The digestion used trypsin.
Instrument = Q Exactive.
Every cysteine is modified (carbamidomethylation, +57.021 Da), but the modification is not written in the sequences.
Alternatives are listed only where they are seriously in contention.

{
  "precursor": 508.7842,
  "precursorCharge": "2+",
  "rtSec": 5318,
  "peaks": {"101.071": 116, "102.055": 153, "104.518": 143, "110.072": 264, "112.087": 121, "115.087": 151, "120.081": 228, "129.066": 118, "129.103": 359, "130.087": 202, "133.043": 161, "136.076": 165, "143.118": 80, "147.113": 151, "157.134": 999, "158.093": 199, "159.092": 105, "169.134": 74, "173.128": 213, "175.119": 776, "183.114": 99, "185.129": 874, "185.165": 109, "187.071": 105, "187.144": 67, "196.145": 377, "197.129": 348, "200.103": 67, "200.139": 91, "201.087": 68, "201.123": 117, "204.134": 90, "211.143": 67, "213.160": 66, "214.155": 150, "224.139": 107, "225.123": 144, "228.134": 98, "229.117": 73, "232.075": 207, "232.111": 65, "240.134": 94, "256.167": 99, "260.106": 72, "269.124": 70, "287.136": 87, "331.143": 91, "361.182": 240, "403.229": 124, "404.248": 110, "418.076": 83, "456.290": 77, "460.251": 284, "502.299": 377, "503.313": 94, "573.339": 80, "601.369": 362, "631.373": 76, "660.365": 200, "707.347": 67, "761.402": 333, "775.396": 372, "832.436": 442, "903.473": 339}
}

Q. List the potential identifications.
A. IAACVVVER, probability 99%

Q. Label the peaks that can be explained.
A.
imm. E: 102.055
imm. R-17: 112.087
imm. C(cam): 133.043
a2: 157.134
y1-17: 158.093
y1: 175.119
b2: 185.129
internal-VE-28: 201.123
internal-VE: 229.117
internal-AC: 232.075
internal-CV-28: 232.111
b3: 256.167
internal-CV: 260.106
y2-17: 287.136
internal-ACV: 331.143
y3: 403.229
y4: 502.299
y5: 601.369
y6: 761.402
y7: 832.436
y8: 903.473

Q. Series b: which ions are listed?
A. b2 and b3.

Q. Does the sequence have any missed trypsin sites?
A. The peptide contains none.

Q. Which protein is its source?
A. GTPase Era (era, Q7WD33), residues 229 to 237.